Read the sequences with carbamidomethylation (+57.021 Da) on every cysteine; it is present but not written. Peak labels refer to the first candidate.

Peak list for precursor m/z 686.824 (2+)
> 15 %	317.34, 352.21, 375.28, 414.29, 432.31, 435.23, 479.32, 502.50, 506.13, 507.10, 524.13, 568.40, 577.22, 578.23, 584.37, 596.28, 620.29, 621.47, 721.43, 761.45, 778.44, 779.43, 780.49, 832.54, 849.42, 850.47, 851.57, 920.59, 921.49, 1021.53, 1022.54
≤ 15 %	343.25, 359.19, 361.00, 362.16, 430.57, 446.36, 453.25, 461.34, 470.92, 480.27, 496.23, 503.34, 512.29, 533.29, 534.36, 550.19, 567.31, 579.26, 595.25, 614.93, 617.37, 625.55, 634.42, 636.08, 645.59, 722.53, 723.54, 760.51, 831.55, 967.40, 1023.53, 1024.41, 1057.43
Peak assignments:
y3	317.34
y4	432.31
y5	533.29
y6	620.29
y7	721.43
y8	778.44
y9	849.42
y10	920.59
y11	1021.53
b3	352.21
b4	453.25
b5	524.13
b6	595.25
y4-H2O	414.29
y8-NH3	761.45
b4-H2O	435.23
b6-H2O	577.22
a5	496.23
a6	567.31
y7 13C	722.53
Best match: MGYTAAGTSTN(deam)GIK [0.95]
Mods: deamidation on N11 | Formula: C57H93N15O22S | Monoisotopic mass: 1371.6340 Da | Cleavages seen: 9 of 13 | Neutral mass: 1371.633 Da | Residues whose order the peaks leave open: M1-Y3, G12-K14

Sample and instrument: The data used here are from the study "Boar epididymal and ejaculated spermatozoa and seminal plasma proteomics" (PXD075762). Sample: Sus scrofa domesticus. Recorded for this sample: strain: Pietrain; material: epididymal spermatozoa; health: mature fertile; fraction: gel band 16; extract: SDS extraction, SDS-PAGE in-gel tryptic digest. The digestion used trypsin. MS2 spectra: CID, acquired on LTQ Orbitrap Velos. Expect fragment mass errors of up to 0.5 m/z.